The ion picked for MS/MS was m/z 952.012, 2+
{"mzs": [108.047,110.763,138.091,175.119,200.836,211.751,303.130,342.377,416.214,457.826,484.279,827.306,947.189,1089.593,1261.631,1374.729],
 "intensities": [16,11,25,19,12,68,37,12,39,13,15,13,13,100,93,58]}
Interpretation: TSNLLIGDPLEVAYLER, probability 0.90
Theoretical neutral mass: 1902.0098 Da; Matched intensity: 64%; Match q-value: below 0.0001; Protein: UvrABC system protein C (uvrC, P14951); Observed mass: 1902.009 Da
Marked peaks: 175.12 (y1), 303.13 (b3), 416.21 (b4), 1089.59 (y9), 1261.63 (y11), 1374.73 (y12)

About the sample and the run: Taxon: Bacillus subtilis subsp. subtilis str. 168. The sample: strain: 168. Digestion was done with trypsin. Instrument of acquisition: Q Exactive.